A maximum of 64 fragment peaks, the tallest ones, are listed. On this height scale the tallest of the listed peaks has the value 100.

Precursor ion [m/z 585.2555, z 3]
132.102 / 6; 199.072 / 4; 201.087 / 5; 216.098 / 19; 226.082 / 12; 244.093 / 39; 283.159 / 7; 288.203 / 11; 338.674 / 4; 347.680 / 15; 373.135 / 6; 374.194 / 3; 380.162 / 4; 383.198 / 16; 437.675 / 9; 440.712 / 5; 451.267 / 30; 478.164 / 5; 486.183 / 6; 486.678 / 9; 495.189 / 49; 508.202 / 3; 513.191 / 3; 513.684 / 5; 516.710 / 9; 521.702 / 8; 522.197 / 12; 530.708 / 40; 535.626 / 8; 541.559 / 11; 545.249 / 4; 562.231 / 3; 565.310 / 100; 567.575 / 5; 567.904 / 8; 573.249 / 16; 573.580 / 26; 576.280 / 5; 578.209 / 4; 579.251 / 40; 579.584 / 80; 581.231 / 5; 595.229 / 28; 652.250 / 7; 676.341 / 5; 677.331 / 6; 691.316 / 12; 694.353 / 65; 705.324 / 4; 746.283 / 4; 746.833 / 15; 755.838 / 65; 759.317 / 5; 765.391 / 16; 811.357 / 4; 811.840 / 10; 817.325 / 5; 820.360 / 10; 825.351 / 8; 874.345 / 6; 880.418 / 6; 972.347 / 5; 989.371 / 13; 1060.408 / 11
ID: NEEKEEDDAENYRL
How sure: 0.99
Other possibilities: none in contention
Mods: none; Molecular formula: C71H108N20O32; Error: +0.5 ppm; Share of listed intensity explained: 85%; Order not shown by the fragments: K4-E6
Identified fragments:
- 132.102: y1
- 288.203: y2
- 451.267: y3
- 565.310: y4
- 283.159: y4^2
- 694.353: y5
- 347.680: y5^2
- 765.391: y6
- 383.198: y6^2
- 880.418: y7
- 440.712: y7^2
- 691.316: y11^2
- 755.838: y12^2
- 820.360: y13^2
- 244.093: b2
- 373.135: b3
- 759.317: b6
- 380.162: b6^2
- 874.345: b7
- 437.675: b7^2
- 989.371: b8
- 495.189: b8^2
- 1060.408: b9
- 530.708: b9^2
- 595.229: b10^2
- 652.250: b11^2
- 811.840: b13^2
- 676.341: y5-18
- 677.331: y5-17
- 338.674: y5-18^2
- 374.194: y6-18^2
- 746.833: y12-18^2
- 811.357: y13-18^2
- 226.082: b2-18
- 972.347: b8-17
- 486.183: b8-18^2
- 486.678: b8-17^2
- 521.702: b9-18^2
- 522.197: b9-17^2
- 216.098: a2
- 579.251: parent-18^3
- 579.584: parent-17^3
- 201.087: internal AE

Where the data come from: Recorded for this sample: run type: standard. Fragmentation used: HCD. These are synthetic peptides, not a digest.